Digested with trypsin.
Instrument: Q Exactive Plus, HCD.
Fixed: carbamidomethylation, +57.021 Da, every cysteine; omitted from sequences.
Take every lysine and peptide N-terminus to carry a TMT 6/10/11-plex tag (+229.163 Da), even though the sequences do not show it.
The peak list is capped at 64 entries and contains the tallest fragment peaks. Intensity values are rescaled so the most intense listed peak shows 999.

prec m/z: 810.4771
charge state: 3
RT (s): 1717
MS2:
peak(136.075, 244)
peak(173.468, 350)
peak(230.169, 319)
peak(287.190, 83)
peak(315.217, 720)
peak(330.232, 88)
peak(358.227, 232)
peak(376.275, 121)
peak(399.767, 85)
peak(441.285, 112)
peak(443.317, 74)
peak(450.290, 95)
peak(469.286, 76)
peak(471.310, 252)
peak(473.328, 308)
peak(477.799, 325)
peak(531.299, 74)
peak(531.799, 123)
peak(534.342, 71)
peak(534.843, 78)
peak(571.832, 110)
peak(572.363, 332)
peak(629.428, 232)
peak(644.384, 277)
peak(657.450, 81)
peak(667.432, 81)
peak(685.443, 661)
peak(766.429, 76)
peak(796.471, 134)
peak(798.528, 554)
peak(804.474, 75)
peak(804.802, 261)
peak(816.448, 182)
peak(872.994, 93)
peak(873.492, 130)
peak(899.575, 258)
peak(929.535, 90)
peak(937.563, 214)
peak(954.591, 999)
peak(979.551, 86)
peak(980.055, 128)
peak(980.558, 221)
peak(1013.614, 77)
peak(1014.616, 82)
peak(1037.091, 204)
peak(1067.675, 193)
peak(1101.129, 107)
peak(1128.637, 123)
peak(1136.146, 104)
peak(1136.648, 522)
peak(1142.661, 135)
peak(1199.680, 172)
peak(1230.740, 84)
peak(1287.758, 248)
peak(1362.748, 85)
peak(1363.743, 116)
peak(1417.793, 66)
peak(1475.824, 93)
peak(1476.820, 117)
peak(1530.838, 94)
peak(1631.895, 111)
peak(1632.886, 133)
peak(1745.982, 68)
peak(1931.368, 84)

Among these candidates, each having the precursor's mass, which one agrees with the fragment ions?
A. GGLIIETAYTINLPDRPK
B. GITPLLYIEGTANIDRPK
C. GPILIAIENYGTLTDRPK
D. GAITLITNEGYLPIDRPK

Candidate D: GAITLITNEGYLPIDRPK.

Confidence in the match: 99%
Peak assignments:
954.591,y6
315.217,y3^2
685.443,b5
798.528,b6
572.363,b4
477.799,y6^2
230.169,whole tag
473.328,y2
644.384,y9^2
804.802,p-NH3^3
899.575,b7
471.310,b3
1287.758,y9
136.075,immonium Y
629.428,y3
358.227,b2
980.558,y15^2 isotope
937.563,y6-NH3
1067.675,y7
816.448,y12^2
1199.680,b10
1142.661,b9
1632.886,y12 isotope
873.492,y13^2 isotope
980.055,y15^2
376.275,y1
1476.820,b12 isotope
1363.743,b11 isotope
1631.895,y12
1530.838,y11
872.994,y13^2
1475.824,b12
929.535,y14^2
330.232,a2
1362.748,b11
1230.740,y8
287.190,b1
1014.616,b8 isotope
667.432,b5-H2O
657.450,a5
534.843,y7^2 isotope
1013.614,b8
469.286,y6-NH3^2
804.474,p-H2O^3
443.317,a3
534.342,y7^2